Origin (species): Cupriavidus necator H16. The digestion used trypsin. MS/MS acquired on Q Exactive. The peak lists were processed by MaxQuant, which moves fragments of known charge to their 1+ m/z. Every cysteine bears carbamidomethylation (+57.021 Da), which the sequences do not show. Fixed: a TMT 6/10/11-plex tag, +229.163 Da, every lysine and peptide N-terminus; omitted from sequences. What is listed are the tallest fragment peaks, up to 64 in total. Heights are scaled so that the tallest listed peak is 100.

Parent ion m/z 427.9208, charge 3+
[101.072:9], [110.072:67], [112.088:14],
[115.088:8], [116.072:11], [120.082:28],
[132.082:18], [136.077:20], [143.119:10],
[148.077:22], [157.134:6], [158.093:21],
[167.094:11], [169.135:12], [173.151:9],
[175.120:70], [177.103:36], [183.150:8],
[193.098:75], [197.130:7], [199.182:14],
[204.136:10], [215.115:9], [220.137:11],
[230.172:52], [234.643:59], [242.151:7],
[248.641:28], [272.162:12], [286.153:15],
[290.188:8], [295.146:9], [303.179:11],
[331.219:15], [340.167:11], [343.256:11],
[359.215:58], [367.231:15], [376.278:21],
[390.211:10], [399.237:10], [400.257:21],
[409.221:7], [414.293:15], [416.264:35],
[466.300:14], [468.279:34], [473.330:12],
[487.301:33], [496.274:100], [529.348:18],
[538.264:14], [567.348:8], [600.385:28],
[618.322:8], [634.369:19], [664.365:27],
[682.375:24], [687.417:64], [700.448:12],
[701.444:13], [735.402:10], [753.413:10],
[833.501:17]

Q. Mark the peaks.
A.
101.072  imm Q
110.072  imm H
112.088  imm R-NH3
158.093  y1-NH3+
175.120  y1+
230.172  cleaved tag
242.151  int LQ
248.641  b2++
272.162  int SAI
286.153  y2-NH3+
303.179  y2+
331.219  a1+
359.215  b1+
399.237  y3-NH3+
416.264  y3+
468.279  a2+
496.274  b2+
529.348  y4+
567.348  a3+
600.385  y5+
664.365  b4-H2O+
682.375  b4+
687.417  y6+
735.402  b5-H2O+
753.413  b5+

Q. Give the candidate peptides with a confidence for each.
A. EHVSAILQR (confident, 99%)

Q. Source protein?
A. Response regulator transcription factor (H16_A3043, Q0K7A3), residues 191 to 199.

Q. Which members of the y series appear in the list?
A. y1, y2, y3, y4, y5 and y6.

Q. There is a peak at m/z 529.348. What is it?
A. The peak at m/z 529.348 is y4+: the last 4 residues (ILQR), charge 1+.